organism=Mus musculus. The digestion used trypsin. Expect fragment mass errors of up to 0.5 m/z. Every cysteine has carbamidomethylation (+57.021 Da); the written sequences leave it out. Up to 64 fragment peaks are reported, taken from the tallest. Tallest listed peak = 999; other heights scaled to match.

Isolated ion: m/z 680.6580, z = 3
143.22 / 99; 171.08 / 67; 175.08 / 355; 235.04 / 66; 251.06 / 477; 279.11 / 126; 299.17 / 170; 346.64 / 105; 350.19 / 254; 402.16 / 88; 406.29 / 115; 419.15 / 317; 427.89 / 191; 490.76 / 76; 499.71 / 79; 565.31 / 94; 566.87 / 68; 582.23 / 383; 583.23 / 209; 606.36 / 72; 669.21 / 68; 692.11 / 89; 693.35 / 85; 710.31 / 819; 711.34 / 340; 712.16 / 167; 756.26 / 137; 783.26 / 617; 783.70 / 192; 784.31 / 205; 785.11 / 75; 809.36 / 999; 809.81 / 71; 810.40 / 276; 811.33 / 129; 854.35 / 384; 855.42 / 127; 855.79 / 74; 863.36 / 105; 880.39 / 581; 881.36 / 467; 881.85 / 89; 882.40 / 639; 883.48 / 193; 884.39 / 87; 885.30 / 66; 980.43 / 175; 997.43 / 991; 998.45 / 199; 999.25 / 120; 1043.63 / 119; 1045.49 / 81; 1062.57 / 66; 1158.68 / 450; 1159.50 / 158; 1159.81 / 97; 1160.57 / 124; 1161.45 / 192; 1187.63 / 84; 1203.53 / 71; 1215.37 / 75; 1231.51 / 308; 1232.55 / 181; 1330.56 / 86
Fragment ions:
175.08,y1
710.31,y5
809.36,y6
880.39,y7
1043.63,y8
1158.68,y9
669.21,b5
783.26,b6
882.40,b7
997.43,b8
499.71,b8²⁺
1231.51,b10
1330.56,b11
863.36,y7-NH3
235.04,a2
854.35,a7
1203.53,a10
402.16,b3-NH3 or y3-NH3
419.15,y3 or b3
565.31,y4-NH3 or b4-NH3
582.23,y4 or b4
711.34,y5 13C
883.48,b7 13C
998.45,b8 13C
1159.50,y9 13C
1232.55,b10 13C
Candidates:
* FDRYSNVN[Deamidated]YAVQYMIR (confidence 0.85)
* FDRYSN[Deamidated]VNYAVQYMIR (confidence 0.15)
Calculated monoisotopic mass: 2038.9571 Da | Precursor mass error: -2.4 ppm | Matched intensity: 62% | Bond coverage: 8 of 15 | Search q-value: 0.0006 | Taxon: Mus musculus | Order taken from the database: F1-S5, Q12-I15